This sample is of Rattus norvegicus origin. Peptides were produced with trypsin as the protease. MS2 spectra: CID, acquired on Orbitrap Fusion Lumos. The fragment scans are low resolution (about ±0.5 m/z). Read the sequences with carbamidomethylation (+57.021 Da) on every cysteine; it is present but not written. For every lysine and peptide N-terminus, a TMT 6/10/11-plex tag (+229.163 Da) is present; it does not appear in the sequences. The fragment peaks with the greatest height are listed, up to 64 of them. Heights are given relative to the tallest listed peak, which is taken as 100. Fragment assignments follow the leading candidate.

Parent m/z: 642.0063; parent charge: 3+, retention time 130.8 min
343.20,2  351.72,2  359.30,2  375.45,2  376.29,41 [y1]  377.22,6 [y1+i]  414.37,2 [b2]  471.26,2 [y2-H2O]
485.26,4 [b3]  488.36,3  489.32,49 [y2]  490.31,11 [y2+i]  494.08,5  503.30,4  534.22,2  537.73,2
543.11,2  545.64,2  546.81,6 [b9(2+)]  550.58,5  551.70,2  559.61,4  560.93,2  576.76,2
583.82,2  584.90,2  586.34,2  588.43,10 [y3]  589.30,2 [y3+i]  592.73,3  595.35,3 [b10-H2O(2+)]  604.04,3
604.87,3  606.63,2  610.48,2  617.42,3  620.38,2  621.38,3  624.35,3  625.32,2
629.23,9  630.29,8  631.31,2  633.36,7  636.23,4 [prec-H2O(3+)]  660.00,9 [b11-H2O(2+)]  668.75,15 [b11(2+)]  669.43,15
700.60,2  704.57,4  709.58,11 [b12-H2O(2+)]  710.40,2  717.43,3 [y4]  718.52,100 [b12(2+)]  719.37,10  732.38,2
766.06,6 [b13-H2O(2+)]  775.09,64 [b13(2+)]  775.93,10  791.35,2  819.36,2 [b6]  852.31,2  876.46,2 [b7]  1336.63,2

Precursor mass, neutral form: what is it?
1922.997 Da, the result of (m/z minus 1.00728) times 3.

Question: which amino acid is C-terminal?
Lysine [K].

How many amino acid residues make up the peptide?
14 amino acid residues.

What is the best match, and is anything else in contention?
LAACSSGDTDEVLK
Assignment confidence: confident, 99%

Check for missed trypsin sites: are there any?
No.

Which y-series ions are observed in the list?
y1, y2, y3 and y4.

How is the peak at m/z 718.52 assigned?
m/z 718.52 is assigned as b12(2+), that is, the first 12 residues (LAACSSGDTDEV), charge 2+.

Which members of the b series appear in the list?
b2, b3, b6, b7, b9, b11, b12 and b13.